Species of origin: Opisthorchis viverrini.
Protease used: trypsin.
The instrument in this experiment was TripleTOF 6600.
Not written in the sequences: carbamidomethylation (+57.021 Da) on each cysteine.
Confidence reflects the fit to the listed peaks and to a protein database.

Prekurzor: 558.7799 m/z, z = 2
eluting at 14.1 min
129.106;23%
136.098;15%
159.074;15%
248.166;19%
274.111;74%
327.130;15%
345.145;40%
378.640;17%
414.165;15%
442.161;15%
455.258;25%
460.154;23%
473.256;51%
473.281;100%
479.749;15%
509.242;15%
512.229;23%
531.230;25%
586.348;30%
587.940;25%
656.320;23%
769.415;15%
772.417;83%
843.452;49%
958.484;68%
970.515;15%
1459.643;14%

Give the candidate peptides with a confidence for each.
TGDADAIPQTK
ID confidence: confident
Runners-up: -

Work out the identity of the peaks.
- y4, 473.281
- y7, 772.417
- y9, 958.484
- y8, 843.452
- b4, 345.145
- y5, 586.348
- y4-H2O, 455.258
- b4-H2O, 327.130
- y9++, 479.749
- b2, 159.074
- b5-H2O, 442.161

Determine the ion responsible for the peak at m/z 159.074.
m/z 159.074 = b2; the first 2 residues (TG), charge 1+.